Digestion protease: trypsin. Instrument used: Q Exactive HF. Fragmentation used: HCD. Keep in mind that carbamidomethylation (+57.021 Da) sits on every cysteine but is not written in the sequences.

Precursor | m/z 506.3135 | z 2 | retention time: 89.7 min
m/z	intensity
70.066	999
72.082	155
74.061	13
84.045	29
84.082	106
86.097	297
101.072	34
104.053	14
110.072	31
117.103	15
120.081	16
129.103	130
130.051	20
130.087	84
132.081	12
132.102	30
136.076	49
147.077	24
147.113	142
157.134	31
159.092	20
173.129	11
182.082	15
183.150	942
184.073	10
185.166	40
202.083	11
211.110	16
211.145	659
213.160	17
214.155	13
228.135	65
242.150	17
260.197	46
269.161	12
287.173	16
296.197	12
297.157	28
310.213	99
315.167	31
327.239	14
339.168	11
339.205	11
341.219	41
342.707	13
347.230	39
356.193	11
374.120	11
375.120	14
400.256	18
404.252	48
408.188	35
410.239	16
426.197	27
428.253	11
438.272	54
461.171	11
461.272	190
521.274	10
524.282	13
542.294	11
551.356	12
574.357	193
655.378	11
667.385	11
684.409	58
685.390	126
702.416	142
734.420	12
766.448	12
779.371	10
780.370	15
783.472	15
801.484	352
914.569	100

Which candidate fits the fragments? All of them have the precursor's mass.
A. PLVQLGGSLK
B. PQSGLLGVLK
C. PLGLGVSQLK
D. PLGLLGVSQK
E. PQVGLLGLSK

PLVQLGGSLK, option A. Tally of matched b and y ions: 13 for A, 3 for B, 7 for C, 6 for D and 4 for E.

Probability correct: 99%
Ions assigned: 70.07: imm P | 183.15: a2 | 211.15: b2 | 801.48: y8 | 86.10: imm L/I | 574.36: y6 | 461.27: y5 | 72.08: imm V | 702.42: y7 | 147.11: y1 | 129.10: y1-H2O | 685.39: y7-NH3 | 84.08: imm K-NH3 | 914.57: y9 | 310.21: b3 | 130.09: y1-NH3 | 228.14: int VQ | 684.41: y7-H2O | 438.27: b4 | 404.25: y4 | 260.20: y2 | 341.22: int LVQ | 185.17: int LV-CO | 347.23: y3 | 101.07: imm Q | 315.17: int LGGS | 84.05: imm Q-NH3 | 213.16: int LV | 242.15: int QL | 783.47: y8-H2O | 214.16: int QL-CO | 342.71: y7-H2O²⁺ | 734.42: b8-H2O | 551.36: b5 | 202.08: int GGS | 356.19: int QLGG | 184.07: int GGS-H2O